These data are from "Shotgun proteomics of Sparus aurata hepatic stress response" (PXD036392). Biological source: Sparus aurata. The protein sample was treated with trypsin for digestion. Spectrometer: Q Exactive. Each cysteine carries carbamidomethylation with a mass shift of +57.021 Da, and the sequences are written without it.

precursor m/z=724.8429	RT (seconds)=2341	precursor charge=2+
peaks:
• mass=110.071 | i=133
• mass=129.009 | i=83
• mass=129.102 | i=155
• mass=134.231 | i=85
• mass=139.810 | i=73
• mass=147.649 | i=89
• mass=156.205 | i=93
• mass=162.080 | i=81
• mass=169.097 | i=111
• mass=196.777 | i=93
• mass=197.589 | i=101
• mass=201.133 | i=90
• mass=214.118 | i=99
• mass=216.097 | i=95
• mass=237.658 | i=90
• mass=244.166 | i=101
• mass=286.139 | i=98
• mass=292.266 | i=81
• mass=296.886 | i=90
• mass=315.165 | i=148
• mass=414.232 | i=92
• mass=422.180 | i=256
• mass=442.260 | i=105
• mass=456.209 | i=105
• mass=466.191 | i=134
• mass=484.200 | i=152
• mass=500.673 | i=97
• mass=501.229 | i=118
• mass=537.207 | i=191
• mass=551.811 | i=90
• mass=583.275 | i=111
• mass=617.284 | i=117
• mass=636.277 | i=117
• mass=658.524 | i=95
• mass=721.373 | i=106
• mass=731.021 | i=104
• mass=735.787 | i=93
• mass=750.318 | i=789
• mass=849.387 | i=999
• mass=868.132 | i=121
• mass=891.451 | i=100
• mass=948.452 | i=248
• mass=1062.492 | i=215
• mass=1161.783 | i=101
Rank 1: VGETNVVNVDCSR
Conf.: 99%
Runners-up: none in contention
Modifications: only the fixed ones | Chemical formula: C57H97N19O23S | Mass error: -0.9 ppm | Cleavages seen: 8 of 12 | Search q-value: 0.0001
Fragment matches:
ion	m/z
a2	129.102
int NV	214.118
int TN	216.097
b3	286.139
int TNV	315.165
int TNVV	414.232
y3	422.180
b5-NH3	484.200
b5	501.229
y4	537.207
b6-NH3	583.275
y5	636.277
y6	750.318
y7	849.387
y8	948.452
y9	1062.492